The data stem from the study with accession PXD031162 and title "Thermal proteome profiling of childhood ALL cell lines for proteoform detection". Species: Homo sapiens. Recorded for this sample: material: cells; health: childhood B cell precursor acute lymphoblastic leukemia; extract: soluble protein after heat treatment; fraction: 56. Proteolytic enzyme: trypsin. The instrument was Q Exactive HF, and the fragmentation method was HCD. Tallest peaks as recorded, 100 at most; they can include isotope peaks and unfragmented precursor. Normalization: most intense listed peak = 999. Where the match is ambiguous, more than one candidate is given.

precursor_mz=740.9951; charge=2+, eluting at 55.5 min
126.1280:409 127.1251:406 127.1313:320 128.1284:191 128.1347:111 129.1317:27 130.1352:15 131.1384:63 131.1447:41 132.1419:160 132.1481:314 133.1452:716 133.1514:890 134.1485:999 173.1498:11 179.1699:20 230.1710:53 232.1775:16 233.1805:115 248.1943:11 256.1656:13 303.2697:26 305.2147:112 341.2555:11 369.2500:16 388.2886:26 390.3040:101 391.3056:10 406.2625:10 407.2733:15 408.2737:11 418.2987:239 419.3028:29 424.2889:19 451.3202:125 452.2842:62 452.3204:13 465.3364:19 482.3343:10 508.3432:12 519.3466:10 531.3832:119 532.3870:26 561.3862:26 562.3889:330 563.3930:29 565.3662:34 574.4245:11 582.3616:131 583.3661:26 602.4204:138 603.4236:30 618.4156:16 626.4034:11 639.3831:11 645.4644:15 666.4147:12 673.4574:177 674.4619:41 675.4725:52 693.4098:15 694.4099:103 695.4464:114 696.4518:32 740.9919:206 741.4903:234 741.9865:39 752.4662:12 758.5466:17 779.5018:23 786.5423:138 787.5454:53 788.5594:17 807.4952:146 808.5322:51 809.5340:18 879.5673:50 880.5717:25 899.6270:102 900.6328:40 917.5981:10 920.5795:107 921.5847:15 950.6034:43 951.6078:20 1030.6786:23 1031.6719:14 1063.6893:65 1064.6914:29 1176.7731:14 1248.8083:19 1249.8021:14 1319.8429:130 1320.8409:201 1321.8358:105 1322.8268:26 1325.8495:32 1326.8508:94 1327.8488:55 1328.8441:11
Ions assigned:
m/z 126.13: reporter
m/z 127.13: reporter
m/z 127.13: reporter
m/z 128.13: reporter
m/z 128.13: reporter
m/z 129.13: reporter
m/z 130.14: reporter
m/z 131.14: reporter
m/z 131.14: reporter
m/z 132.14: reporter
m/z 132.15: reporter
m/z 133.15: reporter
m/z 133.15: reporter
m/z 134.15: reporter
m/z 256.17: internal LAA
m/z 305.21: intact tag
m/z 369.25: internal LAAI
m/z 390.30: a1+
m/z 391.31: a1+ isotope
m/z 418.30: b1+
m/z 419.30: b1+ isotope
m/z 451.32: y1+
m/z 452.32: y1+ isotope
m/z 531.38: b2+
m/z 532.39: b2+ isotope
m/z 574.42: a3+
m/z 582.36: y2+
m/z 583.37: y2+ isotope
m/z 602.42: b3+
m/z 603.42: b3+ isotope
m/z 645.46: a4+
m/z 673.46: b4+
m/z 674.46: b4+ isotope
m/z 695.45: y3+
m/z 696.45: y3+ isotope
m/z 740.99: parent++
m/z 741.49: parent++ isotope
m/z 741.99: parent++ 2nd isotope
m/z 758.55: a5+
m/z 786.54: b5+
m/z 787.55: b5+ isotope
m/z 808.53: y4+
m/z 809.53: y4+ isotope
m/z 879.57: y5+
m/z 880.57: y5+ isotope
m/z 899.63: b6+
m/z 900.63: b6+ isotope
m/z 950.60: y6+
m/z 951.61: y6+ isotope
m/z 1063.69: y7+
m/z 1064.69: y7+ isotope
What it could be:
1) [+304.2071]-ILAAIIMK[+304.2071], very strong, 99%
Elemental formula: C57[13C]14H127N11[15N]4O15S
Precursor mass error: +3.3 ppm
Backbone bonds with an ion: 7 of 7
Protein match: Double-stranded RNA-specific adenosine deaminase (ADAR, P55265)
Residues: 868-875
Residues the ladder does not order: none